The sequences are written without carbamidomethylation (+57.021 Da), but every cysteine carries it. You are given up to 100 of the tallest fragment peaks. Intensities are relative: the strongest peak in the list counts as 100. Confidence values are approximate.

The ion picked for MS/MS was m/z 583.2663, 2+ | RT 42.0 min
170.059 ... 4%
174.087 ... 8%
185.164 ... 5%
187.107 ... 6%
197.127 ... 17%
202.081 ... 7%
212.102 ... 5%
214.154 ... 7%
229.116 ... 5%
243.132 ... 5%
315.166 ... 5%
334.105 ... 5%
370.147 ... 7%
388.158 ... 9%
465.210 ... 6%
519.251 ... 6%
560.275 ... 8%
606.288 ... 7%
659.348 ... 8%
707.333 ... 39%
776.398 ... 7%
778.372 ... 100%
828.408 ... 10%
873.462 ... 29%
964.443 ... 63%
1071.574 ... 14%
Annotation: 174.087 = a2, 202.081 = b2, 315.166 = y3-H2O, 370.147 = b3-H2O, 388.158 = b3, 519.251 = y4, 606.288 = y5, 707.333 = y6, 778.372 = y7, 964.443 = y8
ID: NSWATSWGEK
Est. probability: 99%
PTMs: none | Chemical formula: C52H72N14O17 | Calculated mass: 1164.5200 Da | Precursor mass error: -1.7 ppm | Bonds covered: 5 of 9 | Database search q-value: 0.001 | From protein: cathepsin L (GSPATT00003840001, A0ECF4) | Protein positions: 279-288 | Taxon: Paramecium tetraurelia

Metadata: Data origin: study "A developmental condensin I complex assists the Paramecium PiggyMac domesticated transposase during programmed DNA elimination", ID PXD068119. Sampled organism(s): Paramecium tetraurelia. Digestion enzyme: trypsin. The instrument in this experiment was timsTOF Pro 2.